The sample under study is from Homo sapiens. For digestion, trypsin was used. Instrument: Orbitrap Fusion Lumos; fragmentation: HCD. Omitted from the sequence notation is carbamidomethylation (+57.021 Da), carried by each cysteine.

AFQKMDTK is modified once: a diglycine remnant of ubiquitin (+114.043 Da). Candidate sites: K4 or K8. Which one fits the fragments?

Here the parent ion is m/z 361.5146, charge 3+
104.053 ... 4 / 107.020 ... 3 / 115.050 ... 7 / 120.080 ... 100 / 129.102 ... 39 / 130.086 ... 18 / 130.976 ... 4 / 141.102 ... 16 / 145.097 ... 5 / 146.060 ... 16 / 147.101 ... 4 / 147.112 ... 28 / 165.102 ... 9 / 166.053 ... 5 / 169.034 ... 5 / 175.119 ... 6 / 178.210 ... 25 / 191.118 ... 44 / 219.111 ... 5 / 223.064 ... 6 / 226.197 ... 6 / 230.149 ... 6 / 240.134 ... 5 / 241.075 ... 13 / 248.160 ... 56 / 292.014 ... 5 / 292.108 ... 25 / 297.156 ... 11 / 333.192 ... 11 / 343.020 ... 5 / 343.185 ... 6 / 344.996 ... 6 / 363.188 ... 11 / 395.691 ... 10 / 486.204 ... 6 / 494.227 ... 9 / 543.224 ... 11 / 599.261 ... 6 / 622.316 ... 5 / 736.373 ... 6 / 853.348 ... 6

The site that agrees with y1 at 147.112, y2 at 248.160 and y3 at 363.188 is K4 and not K8. Position of the modification: K4. Written out: AFQK[+114.0429]MDTK.

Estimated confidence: 0.99
Fragment ions:
- immonium M, 104.053
- immonium F, 120.080
- y1-H2O, 129.102
- y1-NH3, 130.086
- y1, 147.112
- a2, 191.118
- b2, 219.111
- y2-H2O, 230.149
- y2, 248.160
- y3, 363.188
- y4, 494.227
- y5, 736.373